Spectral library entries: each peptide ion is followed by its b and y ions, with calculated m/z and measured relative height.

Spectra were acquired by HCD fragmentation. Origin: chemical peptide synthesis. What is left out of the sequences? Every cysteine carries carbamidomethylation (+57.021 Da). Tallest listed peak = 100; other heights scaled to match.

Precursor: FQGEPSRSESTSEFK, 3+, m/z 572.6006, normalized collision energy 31
```text
m/z 147.113 intensiteit 8 (y1)
m/z 276.134 intensiteit 17 (b2)
m/z 294.181 intensiteit 18 (y2)
m/z 333.156 intensiteit 3 (b3)
m/z 462.198 intensiteit 1 (b4)
m/z 510.256 intensiteit 2 (y4)
m/z 579.275 intensiteit 1 (y10^2)
m/z 611.304 intensiteit 1 (y5)
m/z 627.802 intensiteit 37 (y11^2)
m/z 692.323 intensiteit 4 (y12^2)
m/z 698.336 intensiteit 3 (y6)
m/z 720.834 intensiteit 100 (y13^2)
m/z 784.863 intensiteit 12 (y14^2)
```

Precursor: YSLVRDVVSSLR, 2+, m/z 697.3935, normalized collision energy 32
```text
m/z 175.119 intensiteit 100 (y1)
m/z 660.404 intensiteit 67 (y6)
m/z 734.383 intensiteit 33 (b6)
m/z 775.431 intensiteit 67 (y7)
m/z 1106.584 intensiteit 33 (b10)
```

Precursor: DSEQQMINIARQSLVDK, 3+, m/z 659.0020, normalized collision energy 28
```text
m/z 147.113 intensiteit 12 (y1)
m/z 203.066 intensiteit 15 (b2)
m/z 262.140 intensiteit 15 (y2)
m/z 332.109 intensiteit 10 (b3)
m/z 361.208 intensiteit 8 (y3)
m/z 423.246 intensiteit 2 (y7^2)
m/z 458.764 intensiteit 11 (y8^2)
m/z 460.167 intensiteit 6 (b4)
m/z 515.306 intensiteit 7 (y9^2)
m/z 572.328 intensiteit 50 (y10^2)
m/z 588.226 intensiteit 8 (b5)
m/z 628.870 intensiteit 60 (y11^2)
m/z 694.390 intensiteit 96 (y12^2)
m/z 758.419 intensiteit 100 (y13^2)
m/z 822.448 intensiteit 66 (y14^2)
m/z 857.433 intensiteit 3 (b15^2)
m/z 886.970 intensiteit 38 (y15^2)
m/z 916.521 intensiteit 3 (y8)
```

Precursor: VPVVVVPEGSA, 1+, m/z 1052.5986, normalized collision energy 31
```text
m/z 197.128 intensiteit 20 (b2)
m/z 296.197 intensiteit 55 (b3)
m/z 363.151 intensiteit 1 (y4)
m/z 395.265 intensiteit 100 (b4)
m/z 460.204 intensiteit 39 (y5)
m/z 494.334 intensiteit 91 (b5)
m/z 559.272 intensiteit 10 (y6)
m/z 593.402 intensiteit 16 (b6)
```

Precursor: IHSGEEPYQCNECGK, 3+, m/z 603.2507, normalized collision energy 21
```text
m/z 147.113 intensiteit 3 (y1)
m/z 204.134 intensiteit 12 (y2)
m/z 251.150 intensiteit 8 (b2)
m/z 327.148 intensiteit 5 (b6^2)
m/z 338.182 intensiteit 1 (b3)
m/z 364.165 intensiteit 11 (y3)
m/z 375.674 intensiteit 74 (b7^2)
m/z 384.144 intensiteit 18 (y6^2)
m/z 448.173 intensiteit 42 (y7^2)
m/z 457.206 intensiteit 26 (b8^2)
m/z 493.208 intensiteit 9 (y4)
m/z 521.235 intensiteit 45 (b9^2)
m/z 524.246 intensiteit 9 (b5)
m/z 578.232 intensiteit 63 (y9^2)
m/z 601.251 intensiteit 16 (b10^2)
m/z 607.250 intensiteit 28 (y5)
m/z 642.753 intensiteit 2 (y10^2)
m/z 653.289 intensiteit 98 (b6)
m/z 658.272 intensiteit 6 (b11^2)
m/z 722.794 intensiteit 9 (b12^2)
m/z 750.342 intensiteit 17 (b7)
m/z 767.281 intensiteit 100 (y6)
m/z 779.301 intensiteit 6 (y13^2)
m/z 802.809 intensiteit 8 (b13^2)
m/z 831.320 intensiteit 3 (b14^2)
m/z 895.340 intensiteit 64 (y7)
m/z 913.405 intensiteit 35 (b8)
m/z 1041.464 intensiteit 10 (b9)
m/z 1058.403 intensiteit 8 (y8)
m/z 1155.456 intensiteit 2 (y9)
```

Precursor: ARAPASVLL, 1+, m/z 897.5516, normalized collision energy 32
```text
m/z 228.146 intensiteit 78 (b2)
m/z 299.183 intensiteit 100 (b3)
m/z 554.305 intensiteit 22 (b6)
m/z 599.376 intensiteit 61 (y6)
m/z 653.373 intensiteit 48 (b7)
m/z 670.413 intensiteit 30 (y7)
m/z 766.457 intensiteit 65 (b8)
m/z 826.515 intensiteit 22 (y8)
```

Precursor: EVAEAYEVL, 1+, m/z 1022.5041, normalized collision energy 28
```text
m/z 132.102 intensiteit 3 (y1)
m/z 229.118 intensiteit 21 (b2)
m/z 231.170 intensiteit 13 (y2)
m/z 300.155 intensiteit 38 (b3)
m/z 360.213 intensiteit 3 (y3)
m/z 429.198 intensiteit 47 (b4)
m/z 500.235 intensiteit 73 (b5)
m/z 523.276 intensiteit 8 (y4)
m/z 663.298 intensiteit 92 (b6)
m/z 792.341 intensiteit 100 (b7)
m/z 891.409 intensiteit 28 (b8)
```

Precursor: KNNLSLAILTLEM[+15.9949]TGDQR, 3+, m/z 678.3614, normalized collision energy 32
```text
m/z 175.119 intensiteit 23 (y1)
m/z 303.178 intensiteit 91 (y2)
m/z 371.216 intensiteit 17 (b7^2)
m/z 418.204 intensiteit 11 (y3)
m/z 427.758 intensiteit 9 (b8^2)
m/z 470.272 intensiteit 9 (b4)
m/z 475.226 intensiteit 38 (y4)
m/z 483.221 intensiteit 4 (y8^2)
m/z 484.300 intensiteit 3 (b9^2)
m/z 534.824 intensiteit 19 (b10^2)
m/z 557.304 intensiteit 3 (b5)
m/z 576.274 intensiteit 60 (y5)
m/z 670.388 intensiteit 34 (b6)
m/z 723.309 intensiteit 53 (y6)
m/z 741.425 intensiteit 100 (b7)
m/z 852.352 intensiteit 90 (y7)
m/z 854.509 intensiteit 98 (b8)
m/z 965.436 intensiteit 35 (y8)
m/z 967.594 intensiteit 21 (b9)
m/z 1066.483 intensiteit 41 (y9)
m/z 1068.641 intensiteit 14 (b10)
m/z 1179.567 intensiteit 10 (y10)
```

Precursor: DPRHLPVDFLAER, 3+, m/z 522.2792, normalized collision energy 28
```text
m/z 175.119 intensiteit 7 (y1)
m/z 244.645 intensiteit 1 (y4^2)
m/z 253.627 intensiteit 4 (b4^2)
m/z 304.162 intensiteit 4 (y2)
m/z 310.169 intensiteit 16 (b5^2)
m/z 318.179 intensiteit 4 (y5^2)
m/z 358.696 intensiteit 25 (b6^2)
m/z 375.199 intensiteit 40 (y3)
m/z 408.230 intensiteit 68 (b7^2)
m/z 465.743 intensiteit 26 (b8^2)
m/z 473.753 intensiteit 100 (y8^2)
m/z 488.283 intensiteit 35 (y4)
m/z 506.247 intensiteit 28 (b4)
m/z 530.295 intensiteit 6 (y9^2)
m/z 539.277 intensiteit 13 (b9^2)
m/z 595.819 intensiteit 3 (b10^2)
m/z 619.331 intensiteit 31 (b5)
m/z 635.351 intensiteit 37 (y5)
m/z 750.378 intensiteit 76 (y6)
m/z 815.452 intensiteit 7 (b7)
m/z 849.446 intensiteit 16 (y7)
m/z 930.479 intensiteit 1 (b8)
m/z 946.499 intensiteit 25 (y8)
```

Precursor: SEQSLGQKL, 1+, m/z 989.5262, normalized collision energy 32
```text
m/z 217.082 intensiteit 17 (b2)
m/z 260.197 intensiteit 75 (y2)
m/z 345.140 intensiteit 45 (b3)
m/z 388.255 intensiteit 21 (y3)
m/z 432.173 intensiteit 79 (b4)
m/z 445.277 intensiteit 100 (y4)
m/z 545.257 intensiteit 30 (b5)
m/z 558.361 intensiteit 42 (y5)
m/z 602.278 intensiteit 25 (b6)
m/z 645.393 intensiteit 61 (y6)
m/z 730.337 intensiteit 21 (b7)
m/z 773.452 intensiteit 28 (y7)
m/z 858.432 intensiteit 10 (b8)
```

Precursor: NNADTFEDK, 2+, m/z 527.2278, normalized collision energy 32
```text
m/z 147.113 intensiteit 28 (y1)
m/z 229.093 intensiteit 61 (b2)
m/z 262.140 intensiteit 55 (y2)
m/z 300.130 intensiteit 18 (b3)
m/z 391.182 intensiteit 25 (y3)
m/z 538.251 intensiteit 42 (y4)
m/z 639.298 intensiteit 65 (y5)
m/z 754.325 intensiteit 83 (y6)
m/z 825.362 intensiteit 100 (y7)
m/z 939.405 intensiteit 13 (y8)
```